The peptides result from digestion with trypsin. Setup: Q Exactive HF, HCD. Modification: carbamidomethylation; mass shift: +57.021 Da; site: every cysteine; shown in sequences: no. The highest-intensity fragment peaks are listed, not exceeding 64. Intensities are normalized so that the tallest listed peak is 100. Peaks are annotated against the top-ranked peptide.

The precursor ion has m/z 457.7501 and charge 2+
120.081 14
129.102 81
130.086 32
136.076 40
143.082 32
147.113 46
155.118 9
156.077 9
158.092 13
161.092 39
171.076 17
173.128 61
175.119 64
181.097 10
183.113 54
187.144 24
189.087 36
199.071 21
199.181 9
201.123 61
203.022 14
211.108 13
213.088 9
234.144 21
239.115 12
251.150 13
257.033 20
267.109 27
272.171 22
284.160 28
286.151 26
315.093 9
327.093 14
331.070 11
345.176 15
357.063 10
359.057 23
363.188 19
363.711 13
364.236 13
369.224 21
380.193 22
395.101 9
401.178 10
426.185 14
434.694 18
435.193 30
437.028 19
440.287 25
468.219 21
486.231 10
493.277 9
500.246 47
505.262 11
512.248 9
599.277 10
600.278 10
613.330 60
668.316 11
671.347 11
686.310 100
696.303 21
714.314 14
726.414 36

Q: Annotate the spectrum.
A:
y1-18	129.102
y1-17	130.086
y1	147.113
a2	161.092
b2-18	171.076
b2	189.087
y2	234.144
b3-18	284.160
y3-18	345.176
y3	363.188
y6(2+)	363.711
ILH internal	364.236
LHE internal	380.193
ILHE internal	493.277
y4	500.246
y5	613.330
y6	726.414

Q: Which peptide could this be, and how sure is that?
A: STILHESK
Posterior probability: 99%
Other possibilities: none found

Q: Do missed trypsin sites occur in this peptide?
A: The peptide contains none.

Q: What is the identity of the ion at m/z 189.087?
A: m/z 189.087: b2, the first 2 residues (ST), charge 1+.

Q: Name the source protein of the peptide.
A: Conserved oligomeric Golgi complex subunit 1 (COG1, Q8WTW3), residues 188 to 195.

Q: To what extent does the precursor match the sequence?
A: The m/z calculates to 457.7507, so the error is -1.4 ppm.